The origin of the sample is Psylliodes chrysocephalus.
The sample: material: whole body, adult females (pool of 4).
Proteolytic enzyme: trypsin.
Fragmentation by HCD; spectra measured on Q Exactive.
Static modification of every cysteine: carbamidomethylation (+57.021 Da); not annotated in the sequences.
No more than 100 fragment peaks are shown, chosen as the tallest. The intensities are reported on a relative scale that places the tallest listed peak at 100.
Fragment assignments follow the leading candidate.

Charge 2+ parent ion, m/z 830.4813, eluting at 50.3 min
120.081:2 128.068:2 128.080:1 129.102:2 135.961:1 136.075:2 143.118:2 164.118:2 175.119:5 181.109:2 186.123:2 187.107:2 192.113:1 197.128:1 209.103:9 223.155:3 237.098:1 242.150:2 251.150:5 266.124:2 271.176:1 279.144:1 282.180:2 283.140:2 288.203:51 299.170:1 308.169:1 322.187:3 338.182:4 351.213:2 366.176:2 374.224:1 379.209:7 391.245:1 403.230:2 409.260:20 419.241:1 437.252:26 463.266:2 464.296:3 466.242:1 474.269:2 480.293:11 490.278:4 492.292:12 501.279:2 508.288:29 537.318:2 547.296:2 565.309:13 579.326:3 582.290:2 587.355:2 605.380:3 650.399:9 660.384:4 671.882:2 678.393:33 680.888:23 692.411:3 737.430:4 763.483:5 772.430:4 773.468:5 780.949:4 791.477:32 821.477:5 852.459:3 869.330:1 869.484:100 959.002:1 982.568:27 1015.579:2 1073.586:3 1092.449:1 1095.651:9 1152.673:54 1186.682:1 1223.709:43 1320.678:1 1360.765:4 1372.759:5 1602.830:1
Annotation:
175.119	y1
288.203	y2
403.230	y3
474.269	y4
587.355	y5
772.430	y7
869.484	y8
982.568	y9
1095.651	y10
1152.673	y11
1223.709	y12
1360.765	y13
680.888	y13^2
737.430	y14^2
780.949	y15^2
187.107	b2
437.252	b4
508.288	b5
565.309	b6
678.393	b7
791.477	b8
1372.759	b14
271.176	y2-NH3
852.459	y8-NH3
671.882	y13-H2O^2
282.180	b3-H2O
419.241	b4-H2O
490.278	b5-H2O
547.296	b6-H2O
660.384	b7-H2O
773.468	b8-H2O
480.293	a5
537.318	a6
650.399	a7
763.483	a8
821.477	precursor-H2O^2
181.109	int HA-CO
209.103	int HA
223.155	int LH-CO
242.150	int QI
251.150	int LH
266.124	int HAG
283.140	int PGQ
299.170	int GQI
322.187	int LHA
338.182	int SLH
379.209	int LHAG
582.290	int PGQIAD
Peptide matches: {"VSLHAGLIPGQIADLR": 0.99}
PTMs: none
Formula: C74H126N22O21
Theoretical neutral mass: 1658.9468 Da
Precursor mass error: +0.8 ppm
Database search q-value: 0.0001
Protein's organism: Psylliodes chrysocephalus
Precursor neutral mass: 1658.948 Da
Stretches of unproven order: G10-Q11